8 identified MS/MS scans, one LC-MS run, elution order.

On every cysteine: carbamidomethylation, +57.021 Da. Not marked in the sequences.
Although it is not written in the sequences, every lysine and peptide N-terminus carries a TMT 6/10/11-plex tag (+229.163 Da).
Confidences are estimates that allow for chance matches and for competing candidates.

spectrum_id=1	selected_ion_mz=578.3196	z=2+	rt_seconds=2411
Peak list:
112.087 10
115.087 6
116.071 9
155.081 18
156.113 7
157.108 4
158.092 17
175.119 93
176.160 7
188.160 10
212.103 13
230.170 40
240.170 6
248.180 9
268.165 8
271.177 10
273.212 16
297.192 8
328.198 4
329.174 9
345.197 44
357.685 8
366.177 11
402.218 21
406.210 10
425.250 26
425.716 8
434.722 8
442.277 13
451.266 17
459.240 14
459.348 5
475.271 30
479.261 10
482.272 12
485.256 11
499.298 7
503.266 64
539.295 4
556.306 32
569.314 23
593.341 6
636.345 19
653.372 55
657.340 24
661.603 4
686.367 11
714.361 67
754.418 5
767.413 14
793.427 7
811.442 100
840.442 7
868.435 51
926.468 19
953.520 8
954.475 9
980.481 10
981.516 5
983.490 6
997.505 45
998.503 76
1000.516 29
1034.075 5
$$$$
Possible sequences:
* DGTPGGPGIR [almost certain, 99%]
Formula: C46[13C]4H83N14[15N]O16
Residues whose order the peaks leave open: P4-G5, P7-G8
Interpreted peaks:
112.087  immonium R-17
155.081  internal PG
157.108  y1-18
158.092  y1-17
175.119  y1
212.103  internal PGG
230.170  cleaved tag
268.165  internal PGI
271.177  y2-17
328.198  y3-17
345.197  b1
366.177  internal PGGPG
402.218  b2
425.250  y4-17
442.277  y4
475.271  a3
479.261  internal PGGPGI
482.272  y5-17
485.256  b3-18
499.298  y5
503.266  b3
539.295  y6-17
569.314  parent-18^2+
636.345  y7-17
653.372  y7
657.340  b5
686.367  a6
714.361  b6
754.418  y8
793.427  y9-18
811.442  y9
840.442  a8
868.435  b8
953.520  a9
981.516  b9

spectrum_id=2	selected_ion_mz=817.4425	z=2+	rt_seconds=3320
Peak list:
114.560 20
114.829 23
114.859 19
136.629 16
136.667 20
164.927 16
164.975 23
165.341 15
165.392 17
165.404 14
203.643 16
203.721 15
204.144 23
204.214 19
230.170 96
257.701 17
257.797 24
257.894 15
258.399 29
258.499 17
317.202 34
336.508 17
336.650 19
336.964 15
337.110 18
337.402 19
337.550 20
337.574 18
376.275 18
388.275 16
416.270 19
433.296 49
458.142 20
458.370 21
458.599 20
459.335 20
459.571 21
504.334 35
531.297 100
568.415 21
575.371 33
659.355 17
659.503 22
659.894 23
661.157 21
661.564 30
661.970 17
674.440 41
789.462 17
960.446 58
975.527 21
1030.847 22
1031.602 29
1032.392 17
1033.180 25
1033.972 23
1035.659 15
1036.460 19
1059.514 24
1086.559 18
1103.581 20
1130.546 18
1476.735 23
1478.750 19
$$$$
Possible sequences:
* SVDQGEDVAAGK [almost certain, 99%]
Formula: C63[13C]8H118N16[15N]2O25
Residues whose order the peaks leave open: G5-E6
Interpreted peaks:
230.170  cleaved tag
317.202  b1
376.275  y1
388.275  a2
416.270  b2
433.296  y2
504.334  y3
531.297  b3
575.371  y4
659.355  b4
674.440  y5
789.462  y6
960.446  b7
975.527  y8
1059.514  b8
1086.559  y9-17
1103.581  y9
1130.546  b9

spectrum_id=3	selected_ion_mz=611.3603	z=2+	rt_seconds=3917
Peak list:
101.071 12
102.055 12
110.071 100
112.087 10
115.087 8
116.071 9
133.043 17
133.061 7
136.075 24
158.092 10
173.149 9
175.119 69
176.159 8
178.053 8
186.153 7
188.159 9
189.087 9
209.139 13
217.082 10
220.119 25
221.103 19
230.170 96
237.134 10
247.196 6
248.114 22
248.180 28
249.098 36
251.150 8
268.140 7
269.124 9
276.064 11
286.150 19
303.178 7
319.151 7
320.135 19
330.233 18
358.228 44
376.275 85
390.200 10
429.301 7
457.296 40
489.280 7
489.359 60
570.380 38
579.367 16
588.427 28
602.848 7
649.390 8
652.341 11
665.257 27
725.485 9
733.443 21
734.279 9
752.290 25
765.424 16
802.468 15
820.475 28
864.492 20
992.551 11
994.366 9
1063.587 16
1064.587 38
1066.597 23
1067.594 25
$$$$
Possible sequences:
* QVIYSVQR [almost certain, 99%]
Formula: C52[13C]4H93N14[15N]O15
Residues whose order the peaks leave open: none
Interpreted peaks:
101.071  immonium Q
112.087  immonium R-17
136.075  immonium Y
158.092  y1-17
175.119  y1
230.170  cleaved tag
286.150  y2-17
303.178  y2
330.233  a1
358.228  b1
429.301  a2
457.296  b2
489.280  y4
570.380  b3
602.848  parent-17^2+
652.341  y5
733.443  b4
765.424  y6
802.468  b5-18
820.475  b5
864.492  y7

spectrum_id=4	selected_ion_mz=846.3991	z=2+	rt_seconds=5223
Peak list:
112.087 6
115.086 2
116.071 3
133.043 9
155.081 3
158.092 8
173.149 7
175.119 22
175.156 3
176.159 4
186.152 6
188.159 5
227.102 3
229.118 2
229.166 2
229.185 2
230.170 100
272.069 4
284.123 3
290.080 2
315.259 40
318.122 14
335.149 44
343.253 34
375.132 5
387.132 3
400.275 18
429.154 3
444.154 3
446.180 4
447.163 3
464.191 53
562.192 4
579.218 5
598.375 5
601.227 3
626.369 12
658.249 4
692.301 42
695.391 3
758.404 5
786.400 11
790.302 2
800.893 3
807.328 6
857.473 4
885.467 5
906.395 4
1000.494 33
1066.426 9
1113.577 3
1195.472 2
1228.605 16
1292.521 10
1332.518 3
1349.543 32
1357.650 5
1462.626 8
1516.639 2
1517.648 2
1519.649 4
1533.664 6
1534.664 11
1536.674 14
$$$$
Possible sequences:
* IGPECVDIDECR [almost certain, 99%]
Formula: C66[13C]4H115N18[15N]O25S2
Residues whose order the peaks leave open: none
Interpreted peaks:
112.087  immonium R-17
133.043  immonium C(cam)
155.081  internal GP
158.092  y1-17
175.119  y1
227.102  internal PE
229.118  internal DI
230.170  cleaved tag
272.069  internal EC-18
284.123  internal GPE
290.080  internal EC
315.259  a1
318.122  y2-17
335.149  y2
343.253  b1
375.132  internal CVD
387.132  internal PEC
400.275  b2
444.154  internal GPEC
446.180  y3-18
447.163  y3-17
464.191  y3
562.192  y4-17
579.218  y4
598.375  a4
601.227  internal PECVD
626.369  b4
692.301  y5
758.404  a5
786.400  b5
790.302  y6-17
807.328  y6
857.473  a6
885.467  b6
906.395  y7
1000.494  b7
1066.426  y8
1113.577  b8
1195.472  y9
1228.605  b9
1292.521  y10
1332.518  y11-17
1349.543  y11
1357.650  b10

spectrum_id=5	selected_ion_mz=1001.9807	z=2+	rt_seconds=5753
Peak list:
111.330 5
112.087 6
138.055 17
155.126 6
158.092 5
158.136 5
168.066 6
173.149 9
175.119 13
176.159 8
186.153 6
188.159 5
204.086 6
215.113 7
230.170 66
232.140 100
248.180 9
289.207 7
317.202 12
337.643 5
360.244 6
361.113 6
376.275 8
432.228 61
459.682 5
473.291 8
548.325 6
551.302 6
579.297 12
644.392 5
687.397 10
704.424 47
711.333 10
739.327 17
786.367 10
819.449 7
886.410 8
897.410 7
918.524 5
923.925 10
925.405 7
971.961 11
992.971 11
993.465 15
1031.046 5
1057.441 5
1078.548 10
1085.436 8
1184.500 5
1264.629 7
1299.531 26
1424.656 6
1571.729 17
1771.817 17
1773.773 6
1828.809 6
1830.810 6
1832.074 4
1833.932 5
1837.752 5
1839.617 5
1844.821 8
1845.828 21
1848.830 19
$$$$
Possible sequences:
* SDFCWCVDKDGR [almost certain, 99%]
Formula: C80[13C]8H133N21[15N]2O26S2
Residues whose order the peaks leave open: K9-D10
Interpreted peaks:
112.087  immonium R-17
158.092  y1-17
175.119  y1
215.113  y2-17
230.170  cleaved tag
232.140  y2
289.207  a1
317.202  b1
432.228  b2
473.291  internal DK
551.302  a3
579.297  b3
687.397  y4-17
704.424  y4
711.333  a4
739.327  b4
786.367  y10^2+
819.449  y5
886.410  b10^2+
897.410  a5
918.524  y6
925.405  b5
992.971  parent-18^2+
993.465  parent-17^2+
1057.441  a6
1078.548  y7
1085.436  b6
1184.500  b7
1264.629  y8
1299.531  b8
1424.656  y9
1571.729  y10
1771.817  b10

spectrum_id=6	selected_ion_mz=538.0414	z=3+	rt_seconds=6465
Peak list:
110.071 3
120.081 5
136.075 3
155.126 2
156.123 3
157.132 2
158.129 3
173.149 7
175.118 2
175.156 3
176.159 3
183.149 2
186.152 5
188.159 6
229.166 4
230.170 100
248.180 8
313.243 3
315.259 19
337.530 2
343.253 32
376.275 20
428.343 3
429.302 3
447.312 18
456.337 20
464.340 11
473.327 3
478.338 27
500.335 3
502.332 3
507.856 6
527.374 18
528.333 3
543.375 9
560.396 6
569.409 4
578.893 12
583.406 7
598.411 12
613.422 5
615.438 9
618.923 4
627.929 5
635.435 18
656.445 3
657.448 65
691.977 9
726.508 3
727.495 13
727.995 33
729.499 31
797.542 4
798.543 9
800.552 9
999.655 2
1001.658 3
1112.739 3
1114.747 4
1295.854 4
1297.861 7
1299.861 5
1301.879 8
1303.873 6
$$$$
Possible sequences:
* LLAAKPLAK [almost certain, 99%]
Formula: C68[13C]12H141N14[15N]3O16
Residues whose order the peaks leave open: none
Interpreted peaks:
230.170  cleaved tag
315.259  a1
343.253  b1
376.275  y1
428.343  a2
429.302  y2-18
447.312  y2
456.337  b2
478.338  b5^2+
500.335  internal AAK
507.856  y5^2+
527.374  b3
543.375  y6^2+
560.396  y3
578.893  y7^2+
583.406  b7^2+
598.411  b4
613.422  internal LAAK
618.923  b8^2+
635.435  y8^2+
657.448  y4

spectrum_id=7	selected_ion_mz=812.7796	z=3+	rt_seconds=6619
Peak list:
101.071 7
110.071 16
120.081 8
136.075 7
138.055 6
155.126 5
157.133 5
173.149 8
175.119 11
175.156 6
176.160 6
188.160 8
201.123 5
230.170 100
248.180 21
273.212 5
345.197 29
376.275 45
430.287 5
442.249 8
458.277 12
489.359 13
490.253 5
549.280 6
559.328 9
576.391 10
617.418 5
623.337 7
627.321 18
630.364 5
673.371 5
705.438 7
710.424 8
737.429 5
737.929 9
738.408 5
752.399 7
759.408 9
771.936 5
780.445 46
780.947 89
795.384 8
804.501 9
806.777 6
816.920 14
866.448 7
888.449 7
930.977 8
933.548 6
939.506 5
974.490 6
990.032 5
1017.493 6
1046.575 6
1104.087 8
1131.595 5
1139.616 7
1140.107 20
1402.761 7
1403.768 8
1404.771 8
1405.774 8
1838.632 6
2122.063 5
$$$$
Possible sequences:
* DITAEEEKEEVESLK [almost certain, 99%]
Formula: C97[13C]12H181N20[15N]3O38
Residues whose order the peaks leave open: K8-E9
Interpreted peaks:
230.170  cleaved tag
345.197  b1
376.275  y1
430.287  a2
458.277  b2
489.359  y2
559.328  b3
576.391  y3
630.364  b4
705.438  y4
710.424  y8^2+
752.399  b9^2+
759.408  b5
804.501  y5
806.777  parent-18^3+
816.920  b10^2+
866.448  b11^2+
888.449  b6
930.977  b12^2+
933.548  y6
939.506  y12^2+
974.490  b13^2+
990.032  y13^2+
1017.493  b7
1046.575  y14^2+

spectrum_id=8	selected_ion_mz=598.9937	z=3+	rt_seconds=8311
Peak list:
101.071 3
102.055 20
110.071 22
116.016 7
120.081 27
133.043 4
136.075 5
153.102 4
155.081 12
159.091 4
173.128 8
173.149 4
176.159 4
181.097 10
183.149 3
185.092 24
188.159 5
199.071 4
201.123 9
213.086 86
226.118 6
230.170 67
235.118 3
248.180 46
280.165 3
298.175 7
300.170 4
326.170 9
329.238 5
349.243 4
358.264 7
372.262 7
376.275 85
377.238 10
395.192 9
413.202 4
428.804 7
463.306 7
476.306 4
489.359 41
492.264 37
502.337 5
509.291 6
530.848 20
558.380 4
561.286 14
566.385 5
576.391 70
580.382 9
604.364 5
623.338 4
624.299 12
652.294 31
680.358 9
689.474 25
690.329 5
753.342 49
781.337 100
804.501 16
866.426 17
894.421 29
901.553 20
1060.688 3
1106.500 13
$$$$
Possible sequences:
* FDCELPDISLK [almost certain, 99%]
Formula: C75[13C]8H133N15[15N]2O24S
Residues whose order the peaks leave open: none
Interpreted peaks:
102.055  immonium E
120.081  immonium F
133.043  immonium C(cam)
173.128  internal IS-28
185.092  internal PD-28
201.123  internal IS
213.086  internal PD
230.170  cleaved tag
326.170  internal LPD
349.243  a1
358.264  y1-18
376.275  y1
377.238  b1
413.202  internal PDIS
489.359  y2
492.264  b2
558.380  y3-18
576.391  y3
624.299  a3
652.294  b3
689.474  y4
753.342  a4
781.337  b4
804.501  y5
866.426  a5
894.421  b5
901.553  y6
1106.500  b7

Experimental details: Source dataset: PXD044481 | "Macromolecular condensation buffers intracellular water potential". The analysed material came from Mus musculus. Sample details: material: primary lung fibroblasts; tmt channels: control, hypoosmotic, hyperosmotic, low temperature, high temperature (duplicates) mixed in one run. Cleaved with trypsin. Acquired on Q Exactive with HCD.